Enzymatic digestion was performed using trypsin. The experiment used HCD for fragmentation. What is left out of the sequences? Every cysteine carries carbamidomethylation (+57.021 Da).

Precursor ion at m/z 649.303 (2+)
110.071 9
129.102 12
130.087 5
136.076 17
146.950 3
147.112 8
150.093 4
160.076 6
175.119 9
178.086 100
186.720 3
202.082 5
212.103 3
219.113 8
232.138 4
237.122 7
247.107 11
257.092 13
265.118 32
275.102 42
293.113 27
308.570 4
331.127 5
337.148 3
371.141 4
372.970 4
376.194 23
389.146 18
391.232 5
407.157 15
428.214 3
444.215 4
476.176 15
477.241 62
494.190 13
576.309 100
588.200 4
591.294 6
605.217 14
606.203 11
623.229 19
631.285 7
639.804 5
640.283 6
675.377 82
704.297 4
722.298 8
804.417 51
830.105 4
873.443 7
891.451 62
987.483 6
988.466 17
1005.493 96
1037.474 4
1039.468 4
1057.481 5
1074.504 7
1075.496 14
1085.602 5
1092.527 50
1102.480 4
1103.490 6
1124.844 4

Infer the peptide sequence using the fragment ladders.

From precursor m/z 649.303 and charge 2+, the neutral mass comes to 1296.591 Da.

Here is the y series, read from the C-terminus and starting from water plus a proton (19.018):
y1 175.119: +156.101 = R
y2 232.138: +57.019 = G
y4 376.194: +144.056 = perhaps G + S (order unknown)
y5 477.241: +101.047 = T
y6 576.309: +99.068 = V
y7 675.377: +99.068 = V
y8 804.417: +129.040 = E
y9 891.451: +87.034 = S
y10 1005.493: +114.042 = N
y11 1092.527: +87.034 = S
What is left from the last y ion to MH+: 205.07 = Y with the terminal +42.01

Take a proton (1.007) as the start and read the b series from the N-terminus:
b2 293.113: +292.106 = perhaps E + Y (order unknown)
b3 407.157: +114.044 = N
b4 494.190: +87.033 = S
b5 623.229: +129.039 = E
b6 722.298: +99.069 = V

That gives [+42.0106]-YSNSEVVT(144.056 Da)GR; these steps do not settle the rest.

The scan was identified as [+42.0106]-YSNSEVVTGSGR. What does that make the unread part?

Gap 144.056 -> GS (144.053)
Calculated mass 1296.595 Da; observed 1296.591 Da.

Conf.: 99%
Fragment annotation: 178.086 -> a1; 576.309 -> y6; 1005.493 -> y10; 675.377 -> y7; 477.241 -> y5; 891.451 -> y9; 804.417 -> y8; 1092.527 -> y11; 275.102 -> b2-H2O; 265.118 -> a2; 293.113 -> b2; 376.194 -> y4; 623.229 -> b5; 389.146 -> b3-H2O; 136.076 -> immonium Y; 988.466 -> y10-NH3; 407.157 -> b3; 476.176 -> b4-H2O; 605.217 -> b5-H2O; 1075.496 -> y11-NH3; 494.190 -> b4; 606.203 -> b5-NH3; 175.119 -> y1; 722.298 -> b6; 873.443 -> y9-H2O; 987.483 -> y10-H2O; 331.127 -> int(NSE); 202.082 -> int(SN); 232.138 -> y2